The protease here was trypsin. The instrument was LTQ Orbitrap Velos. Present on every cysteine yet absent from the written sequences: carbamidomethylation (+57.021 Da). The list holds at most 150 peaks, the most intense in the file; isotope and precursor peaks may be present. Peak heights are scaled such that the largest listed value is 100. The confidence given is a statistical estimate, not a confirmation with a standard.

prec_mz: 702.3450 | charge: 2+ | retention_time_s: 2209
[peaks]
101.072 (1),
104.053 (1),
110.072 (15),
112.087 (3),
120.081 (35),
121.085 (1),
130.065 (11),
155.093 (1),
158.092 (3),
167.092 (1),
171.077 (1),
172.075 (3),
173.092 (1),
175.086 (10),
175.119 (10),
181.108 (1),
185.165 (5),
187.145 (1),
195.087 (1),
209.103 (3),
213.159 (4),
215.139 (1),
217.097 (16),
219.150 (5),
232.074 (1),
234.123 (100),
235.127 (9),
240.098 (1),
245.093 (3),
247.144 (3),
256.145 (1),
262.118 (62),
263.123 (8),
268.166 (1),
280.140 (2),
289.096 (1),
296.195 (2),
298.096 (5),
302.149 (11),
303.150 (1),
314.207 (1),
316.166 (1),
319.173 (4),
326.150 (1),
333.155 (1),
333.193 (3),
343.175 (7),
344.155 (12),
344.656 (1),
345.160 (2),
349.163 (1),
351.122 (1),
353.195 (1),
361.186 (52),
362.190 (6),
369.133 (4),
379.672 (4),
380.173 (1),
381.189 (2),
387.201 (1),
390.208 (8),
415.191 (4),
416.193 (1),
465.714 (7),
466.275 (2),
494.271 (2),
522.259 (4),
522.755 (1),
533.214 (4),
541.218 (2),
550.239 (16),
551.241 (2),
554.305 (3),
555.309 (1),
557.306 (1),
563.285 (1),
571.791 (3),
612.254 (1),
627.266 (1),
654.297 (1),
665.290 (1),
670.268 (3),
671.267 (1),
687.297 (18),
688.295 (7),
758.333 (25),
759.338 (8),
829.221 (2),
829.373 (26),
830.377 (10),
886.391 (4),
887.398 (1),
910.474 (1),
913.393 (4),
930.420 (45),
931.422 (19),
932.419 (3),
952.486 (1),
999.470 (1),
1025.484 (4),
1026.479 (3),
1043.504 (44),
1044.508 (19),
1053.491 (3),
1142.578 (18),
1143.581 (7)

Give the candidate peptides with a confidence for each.
NFVLTAAHCAGRS
Probability correct: 0.99

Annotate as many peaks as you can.
* 110.072 = Imm-H
* 112.087 = Imm-R-NH3
* 120.081 = Imm-F
* 121.085 = Imm-F iso1
* 173.092 = internal TA
* 181.108 = internal AH-CO
* 185.165 = internal VL-CO
* 187.145 = internal LT-CO
* 209.103 = internal AH
* 213.159 = internal VL
* 215.139 = internal LT
* 219.150 = internal FV-CO
* 232.074 = internal CA
* 234.123 = a2
* 235.127 = a2 iso1
* 245.093 = b2-NH3
* 247.144 = internal FV
* 262.118 = b2
* 263.123 = b2 iso1
* 280.140 = internal AAH
* 289.096 = internal CAG
* 296.195 = internal VLT-H2O
* 298.096 = internal HC
* 302.149 = y3-NH3
* 303.150 = y3-NH3 iso1
* 314.207 = internal VLT
* 319.173 = y3
* 333.193 = a3
* 343.175 = b3-H2O
* 344.155 = y6^2
* 344.656 = y6^2 iso1
* 361.186 = b3
* 362.190 = b3 iso1
* 369.133 = internal AHC
* 379.672 = y7^2
* 380.173 = y7^2 iso1
* 381.189 = internal TAAH
* 390.208 = y4
* 415.191 = y8^2
* 465.714 = y9^2
* 522.259 = y10^2
* 522.755 = y10^2 iso1
* 533.214 = y5-NH3
* 550.239 = y5
* 551.241 = y5 iso1
* 557.306 = b5-H2O
* 571.791 = y11^2
* 670.268 = y6-NH3
* 671.267 = y6-NH3 iso1
* 687.297 = y6
* 688.295 = y6 iso1
* 758.333 = y7
* 759.338 = y7 iso1
* 829.373 = y8
* 830.377 = y8 iso1
* 913.393 = y9-NH3
* 930.420 = y9
* 931.422 = y9 iso1
* 932.419 = y9 iso2
* 1025.484 = y10-H2O
* 1026.479 = y10-H2O iso1
* 1043.504 = y10
* 1044.508 = y10 iso1
* 1142.578 = y11
* 1143.581 = y11 iso1

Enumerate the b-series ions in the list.
b2 and b3.

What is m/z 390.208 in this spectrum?
m/z 390.208 represents y4, namely the last 4 residues (AGRS), charge 1+.

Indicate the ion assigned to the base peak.
At m/z 234.123: a2, corresponding to the first 2 residues (NF), charge 1+, minus CO.

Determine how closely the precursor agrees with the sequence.
The m/z should be 702.3461 in theory, so the error is -1.5 ppm.